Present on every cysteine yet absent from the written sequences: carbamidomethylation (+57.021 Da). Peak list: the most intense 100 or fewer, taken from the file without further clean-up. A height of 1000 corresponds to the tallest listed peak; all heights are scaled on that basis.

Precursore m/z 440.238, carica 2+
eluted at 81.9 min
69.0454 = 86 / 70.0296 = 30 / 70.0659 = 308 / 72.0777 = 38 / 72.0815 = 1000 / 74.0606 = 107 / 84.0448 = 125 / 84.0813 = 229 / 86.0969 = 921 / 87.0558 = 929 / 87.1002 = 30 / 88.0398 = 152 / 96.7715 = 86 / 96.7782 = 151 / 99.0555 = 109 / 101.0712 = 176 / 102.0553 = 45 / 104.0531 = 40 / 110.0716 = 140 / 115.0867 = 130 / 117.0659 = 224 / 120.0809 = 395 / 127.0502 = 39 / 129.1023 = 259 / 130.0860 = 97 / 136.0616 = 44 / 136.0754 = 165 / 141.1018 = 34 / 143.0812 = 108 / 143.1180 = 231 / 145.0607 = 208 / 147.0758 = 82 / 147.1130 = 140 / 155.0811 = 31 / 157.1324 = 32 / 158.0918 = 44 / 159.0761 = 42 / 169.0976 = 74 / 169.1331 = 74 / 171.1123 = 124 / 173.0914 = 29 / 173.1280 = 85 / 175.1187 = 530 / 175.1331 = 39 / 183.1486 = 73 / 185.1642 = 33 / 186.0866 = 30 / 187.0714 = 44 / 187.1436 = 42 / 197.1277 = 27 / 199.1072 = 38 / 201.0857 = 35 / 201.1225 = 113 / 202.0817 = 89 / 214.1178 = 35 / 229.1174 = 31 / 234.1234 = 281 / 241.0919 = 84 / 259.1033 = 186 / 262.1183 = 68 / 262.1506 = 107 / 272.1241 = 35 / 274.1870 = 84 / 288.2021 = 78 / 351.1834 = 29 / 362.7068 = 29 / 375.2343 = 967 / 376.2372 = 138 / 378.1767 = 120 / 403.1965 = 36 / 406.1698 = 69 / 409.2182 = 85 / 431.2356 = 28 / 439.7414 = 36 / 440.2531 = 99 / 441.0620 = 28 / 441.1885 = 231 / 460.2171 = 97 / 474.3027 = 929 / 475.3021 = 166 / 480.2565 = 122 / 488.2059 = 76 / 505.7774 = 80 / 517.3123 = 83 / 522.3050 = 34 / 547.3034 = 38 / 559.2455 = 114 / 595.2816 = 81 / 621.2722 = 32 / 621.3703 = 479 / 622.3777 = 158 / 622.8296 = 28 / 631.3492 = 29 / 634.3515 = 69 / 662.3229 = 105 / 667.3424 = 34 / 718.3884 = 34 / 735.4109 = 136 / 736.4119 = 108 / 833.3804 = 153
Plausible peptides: {"GSNFVTVR": "99%"}
Explained intensity: 54% | Backbone bonds with an ion: 6 of 7 | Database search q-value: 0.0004 | Observed mass: 878.461 Da | Order not fixed by the main ion series: G1-S2
Identified fragments: y1 (175.1187), y2 (274.1870), y3 (375.2343), y4 (474.3027), y5 (621.3703), y6 (735.4109), b2 (145.0607), b3 (259.1033), b4 (406.1698), y1-17 (158.0918), y6-17 (718.3884), b2-18 (127.0502), b3-18 (241.0919), a2 (117.0659), a4 (378.1767), precursor-18^2 (431.2356), int VT-28 (173.1280), int VT (201.1225), int SN (202.0817), int NF-28 (234.1234), int NF (262.1183), imm. V (72.0815), imm. T (74.0606), imm. N (87.0558), imm. F (120.0809), y3 M+1 (376.2372), y4 M+1 (475.3021), y5 M+1 (622.3777), y6 M+1 (736.4119)

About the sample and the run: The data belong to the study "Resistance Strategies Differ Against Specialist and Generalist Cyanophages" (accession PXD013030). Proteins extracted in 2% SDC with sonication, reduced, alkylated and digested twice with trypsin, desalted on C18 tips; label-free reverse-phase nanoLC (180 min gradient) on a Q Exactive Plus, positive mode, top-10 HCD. Recorded for this sample: organism: Synechococcus; treatment: cyanophage infection. The protease used was trypsin. For these spectra the fragmentation method was HCD.